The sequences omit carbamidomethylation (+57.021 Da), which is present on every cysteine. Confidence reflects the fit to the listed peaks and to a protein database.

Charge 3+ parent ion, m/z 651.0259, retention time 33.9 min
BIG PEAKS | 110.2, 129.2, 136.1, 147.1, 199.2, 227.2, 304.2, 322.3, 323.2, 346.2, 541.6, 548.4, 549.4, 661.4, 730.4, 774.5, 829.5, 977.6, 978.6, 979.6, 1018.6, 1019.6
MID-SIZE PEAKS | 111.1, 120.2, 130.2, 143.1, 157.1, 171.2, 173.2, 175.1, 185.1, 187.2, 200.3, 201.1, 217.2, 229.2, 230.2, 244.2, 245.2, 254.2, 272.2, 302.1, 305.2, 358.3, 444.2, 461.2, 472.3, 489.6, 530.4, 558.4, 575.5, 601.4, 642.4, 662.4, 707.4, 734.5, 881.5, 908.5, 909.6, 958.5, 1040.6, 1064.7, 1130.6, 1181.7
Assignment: IIADKTKYPFLLSN[Deamidated]GNR (98%)
Molecular formula: C89H143N23O26
Precursor mass error: -0.8 ppm
Intensity explained: 34%
Backbone bonds with an ion: 10 of 16
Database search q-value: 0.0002
Observed mass: 1950.056 Da
Fragment matches: imm. F = 120.2, imm. Y = 136.1, y1-H2O = 157.1, y1 = 175.1, a2 = 199.2, b2 = 227.2, y2-NH3 = 272.2, y3 = 346.2, y4-NH3 = 444.2, y4 = 461.2, y5 = 548.4, b6 = 642.4, y6 = 661.4, y6 M+1 = 662.4, y7 = 774.5, y9 = 1018.6, y9 M+1 = 1019.6, y10 = 1181.7

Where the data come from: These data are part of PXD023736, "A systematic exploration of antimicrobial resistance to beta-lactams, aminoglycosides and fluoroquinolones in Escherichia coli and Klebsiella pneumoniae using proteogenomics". Species: Escherichia coli. Recorded for this sample: material: cell pellet; medium: Mueller-Hinton II broth; time: overnight culture. The protease used was trypsin. MS2 spectra: HCD, acquired on Orbitrap Fusion Lumos. Low-resolution MS/MS; allow 0.5 m/z on fragment masses.